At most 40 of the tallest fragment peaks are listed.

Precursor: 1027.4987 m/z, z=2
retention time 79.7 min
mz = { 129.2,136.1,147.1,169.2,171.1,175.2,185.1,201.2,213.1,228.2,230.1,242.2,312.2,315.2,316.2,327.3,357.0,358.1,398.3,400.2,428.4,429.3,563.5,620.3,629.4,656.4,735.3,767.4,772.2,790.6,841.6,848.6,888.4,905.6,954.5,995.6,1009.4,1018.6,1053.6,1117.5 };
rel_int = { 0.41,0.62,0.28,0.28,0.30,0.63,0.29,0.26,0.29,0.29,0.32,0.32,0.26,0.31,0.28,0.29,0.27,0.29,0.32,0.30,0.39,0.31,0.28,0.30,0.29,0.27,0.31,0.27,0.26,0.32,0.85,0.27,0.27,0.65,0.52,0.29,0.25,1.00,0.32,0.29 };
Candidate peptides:
* AVDNTDSYAVLGLGDVAM(ox)AR [very likely]
PTMs: oxidation on M18 | Molecular formula: C86H140N24O32S | Calculated mass: 2052.9786 Da | Cleavages seen: 8 of 19 | Precursor neutral mass: 2052.983 Da | Residues the ladder does not order: A1-V2, D3-N4, T5-A9, V10-L11, G14-D15, V16-A19
Peaks accounted for:
905.6 y9
175.2 y1
136.1 Y immonium
735.3 y7
400.2 b4
171.1 b2
228.2 y2-H2O
1117.5 y11
563.5 y5
848.6 y8
888.4 y9-NH3

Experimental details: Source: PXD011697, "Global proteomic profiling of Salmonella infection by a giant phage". Taxonomy: Salmonella phage SPN3US. Sample details: material: cells; medium: M9CA medium with glucose. The digesting enzyme was trypsin. Instrument | Orbitrap Fusion Lumos. Fragment tolerance: 0.5 m/z.